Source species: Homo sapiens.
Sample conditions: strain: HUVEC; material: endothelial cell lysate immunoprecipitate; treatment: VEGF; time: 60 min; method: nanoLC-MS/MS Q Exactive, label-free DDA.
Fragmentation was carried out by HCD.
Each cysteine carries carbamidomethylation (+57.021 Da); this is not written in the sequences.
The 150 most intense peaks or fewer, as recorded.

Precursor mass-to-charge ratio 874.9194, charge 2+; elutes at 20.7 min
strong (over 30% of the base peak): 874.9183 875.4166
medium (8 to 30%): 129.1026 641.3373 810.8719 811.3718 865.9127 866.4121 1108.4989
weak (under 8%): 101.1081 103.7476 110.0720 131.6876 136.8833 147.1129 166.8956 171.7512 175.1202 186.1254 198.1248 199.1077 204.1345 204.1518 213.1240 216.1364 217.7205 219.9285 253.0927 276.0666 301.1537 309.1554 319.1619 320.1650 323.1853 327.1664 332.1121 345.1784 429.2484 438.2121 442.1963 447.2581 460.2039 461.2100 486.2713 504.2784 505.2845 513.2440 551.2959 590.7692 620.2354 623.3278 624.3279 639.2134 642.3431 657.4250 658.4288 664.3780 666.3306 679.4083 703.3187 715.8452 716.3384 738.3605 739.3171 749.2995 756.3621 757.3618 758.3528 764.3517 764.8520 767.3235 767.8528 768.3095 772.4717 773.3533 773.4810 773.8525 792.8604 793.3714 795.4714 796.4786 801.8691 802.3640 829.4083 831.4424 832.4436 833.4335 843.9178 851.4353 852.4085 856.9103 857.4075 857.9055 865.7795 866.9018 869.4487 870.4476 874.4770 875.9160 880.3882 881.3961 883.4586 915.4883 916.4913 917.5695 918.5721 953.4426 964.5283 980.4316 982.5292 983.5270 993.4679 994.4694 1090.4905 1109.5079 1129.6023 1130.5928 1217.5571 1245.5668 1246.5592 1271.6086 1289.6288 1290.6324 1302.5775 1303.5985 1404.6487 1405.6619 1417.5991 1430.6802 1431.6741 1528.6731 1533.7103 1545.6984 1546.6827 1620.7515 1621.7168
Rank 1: KSEDCFILDHGKDGK (0.99)
Molecular formula: C74H117N21O26S
Monoisotopic mass: 1747.8199 Da
Precursor error: +2.5 ppm
Explained intensity: 90%
Backbone bonds with an ion: 14 of 14
Organism: Homo sapiens
Precursor neutral mass: 1747.824 Da
Fragment annotation:
101.1081,a1
110.0720,imm H
129.1026,y1-H2O
147.1129,y1
186.1254,y2-H2O
198.1248,b2-H2O
199.1077,b2-NH3
204.1345,y2
216.1364,b2
253.0927,DH internal
276.0666,DC internal
301.1537,y3-H2O
319.1619,y3
320.1650,y3 isotope
323.1853,HGK internal
327.1664,b3-H2O
332.1121,SED internal
345.1784,b3
429.2484,y4-H2O
438.2121,DHGK internal
442.1963,b4-H2O
447.2581,y4
460.2039,b4
461.2100,b4 isotope
486.2713,y5-H2O
504.2784,y5
505.2845,y5 isotope
620.2354,b5
623.3278,y6-H2O
624.3279,y6-H2O isotope
641.3373,y6
642.3431,y6 isotope
715.8452,b12^2
738.3605,y7-H2O
749.2995,b6-H2O
756.3621,y7
757.3618,y7 isotope
758.3528,y13-H2O^2
764.3517,b13-H2O^2
764.8520,b13-H2O^2 isotope
773.3533,b13^2
773.8525,b13^2 isotope
792.8604,b14-H2O^2
801.8691,b14^2
802.3640,b14^2 isotope
810.8719,y14^2
811.3718,y14^2 isotope
851.4353,y8-H2O
852.4085,y8-NH3
865.9127,prec-H2O^2
866.4121,prec-H2O^2 isotope
869.4487,y8
870.4476,y8 isotope
874.9183,prec^2
875.4166,prec^2 isotope
875.9160,prec^2 2nd isotope
880.3882,b7
881.3961,b7 isotope
964.5283,y9-H2O
982.5292,y9
983.5270,y9 isotope
993.4679,b8
994.4694,b8 isotope
1090.4905,b9-H2O
1108.4989,b9
1109.5079,b9 isotope
1129.6023,y10
1217.5571,a10
1245.5668,b10
1246.5592,b10 isotope
1271.6086,y11-H2O
1289.6288,y11
1290.6324,y11 isotope
1302.5775,b11
1404.6487,y12
1405.6619,y12 isotope
1430.6802,b12
1431.6741,b12 isotope
1528.6731,b13-NH3
1533.7103,y13
1545.6984,b13
1620.7515,y14